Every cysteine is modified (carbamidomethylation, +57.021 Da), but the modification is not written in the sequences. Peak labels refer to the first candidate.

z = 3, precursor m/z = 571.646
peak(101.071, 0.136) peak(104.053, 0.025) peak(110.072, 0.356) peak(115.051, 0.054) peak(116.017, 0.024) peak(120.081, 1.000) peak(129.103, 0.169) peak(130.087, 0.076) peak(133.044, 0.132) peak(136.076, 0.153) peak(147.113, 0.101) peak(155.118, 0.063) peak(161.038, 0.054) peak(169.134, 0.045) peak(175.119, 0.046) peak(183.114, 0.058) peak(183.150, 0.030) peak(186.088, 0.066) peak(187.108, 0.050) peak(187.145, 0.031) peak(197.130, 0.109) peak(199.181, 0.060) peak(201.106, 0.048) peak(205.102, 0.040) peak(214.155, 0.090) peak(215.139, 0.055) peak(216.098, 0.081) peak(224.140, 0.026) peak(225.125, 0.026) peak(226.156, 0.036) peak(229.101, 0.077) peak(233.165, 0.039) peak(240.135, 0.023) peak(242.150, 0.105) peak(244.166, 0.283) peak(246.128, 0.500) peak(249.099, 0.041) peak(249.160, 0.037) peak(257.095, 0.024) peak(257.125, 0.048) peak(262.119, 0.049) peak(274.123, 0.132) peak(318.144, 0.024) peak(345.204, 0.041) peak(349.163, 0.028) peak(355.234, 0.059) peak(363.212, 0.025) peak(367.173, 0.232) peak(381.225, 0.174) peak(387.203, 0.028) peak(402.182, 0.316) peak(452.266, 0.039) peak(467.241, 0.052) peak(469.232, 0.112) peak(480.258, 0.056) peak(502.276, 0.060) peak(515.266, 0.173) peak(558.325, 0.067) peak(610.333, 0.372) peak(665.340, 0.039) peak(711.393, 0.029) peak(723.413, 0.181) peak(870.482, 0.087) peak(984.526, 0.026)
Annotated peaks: 101.07 -> immonium Q, 110.07 -> immonium H, 120.08 -> immonium F, 129.10 -> y(1)-H2O+, 130.09 -> y(1)-NH3+, 133.04 -> a(1)+, 147.11 -> y(1)+, 187.15 -> internal-LT-CO, 197.13 -> internal-LT-H2O, 214.16 -> internal-LQ-CO, 215.14 -> internal-LT, 216.10 -> internal-TN, 226.16 -> y(2)-H2O+, 242.15 -> internal-LQ, 244.17 -> y(2)+, 246.13 -> a(2)+, 262.12 -> internal-NF, 274.12 -> b(2)+, 349.16 -> internal-TQH-H2O, 355.23 -> internal-LQL, 363.21 -> y(3)-H2O+, 367.17 -> internal-TQH, 381.23 -> y(3)+, 402.18 -> b(3)+, 480.26 -> internal-ITQH, 515.27 -> b(4)+, 610.33 -> y(5)+, 711.39 -> b(6)-H2O+, 723.41 -> y(6)+, 870.48 -> y(7)+, 984.53 -> y(8)+
Suggested sequence: CLQLLTNFITQHPK [99%]
Matched intensity: 76%; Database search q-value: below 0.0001; Protein match: Cyclic nucleotide-binding domain protein (FUT82_12820, A0A0B7H2L8); Measured neutral mass: 1711.916 Da; Order not shown by the fragments: C1-L2, L5-T6, T10-Q11

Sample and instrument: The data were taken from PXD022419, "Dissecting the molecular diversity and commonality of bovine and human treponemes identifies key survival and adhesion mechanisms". Conditions of this sample: material: cell pellet. The peptides come from proteins digested with trypsin. The instrument used was Q Exactive.